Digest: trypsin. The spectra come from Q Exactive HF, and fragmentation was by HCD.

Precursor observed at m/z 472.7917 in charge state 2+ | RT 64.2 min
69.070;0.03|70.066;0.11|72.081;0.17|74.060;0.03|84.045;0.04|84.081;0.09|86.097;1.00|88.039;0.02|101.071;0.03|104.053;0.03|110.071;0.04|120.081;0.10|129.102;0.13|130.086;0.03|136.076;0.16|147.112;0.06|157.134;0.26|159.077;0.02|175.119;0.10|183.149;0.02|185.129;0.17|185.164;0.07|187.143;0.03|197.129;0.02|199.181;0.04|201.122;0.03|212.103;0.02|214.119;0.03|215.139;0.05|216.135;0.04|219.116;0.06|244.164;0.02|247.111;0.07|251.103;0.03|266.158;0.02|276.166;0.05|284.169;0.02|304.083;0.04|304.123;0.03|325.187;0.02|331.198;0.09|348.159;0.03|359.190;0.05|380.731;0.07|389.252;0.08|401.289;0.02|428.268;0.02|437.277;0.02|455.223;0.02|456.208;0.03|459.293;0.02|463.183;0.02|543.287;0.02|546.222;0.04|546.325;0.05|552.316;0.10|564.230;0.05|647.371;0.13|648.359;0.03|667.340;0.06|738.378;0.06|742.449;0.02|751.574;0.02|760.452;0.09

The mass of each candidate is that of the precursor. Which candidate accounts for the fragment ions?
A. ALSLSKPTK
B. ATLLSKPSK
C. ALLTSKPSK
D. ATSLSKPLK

C fits best.

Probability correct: 0.99
Marked peaks: 70.066 immonium P, 74.060 immonium T, 84.081 immonium K-NH3, 86.097 immonium L/I, 129.102 y1-H2O, 130.086 y1-NH3, 147.112 y1, 157.134 a2, 185.129 b2, 187.143 int LT-CO, 197.129 int LT-H2O, 215.139 int LT, 216.135 y2-H2O, 331.198 y3, 380.731 y7 2+, 428.268 y8-H2O 2+, 437.277 y8 2+, 459.293 y4, 546.325 y5, 647.371 y6, 742.449 y7-H2O, 760.452 y7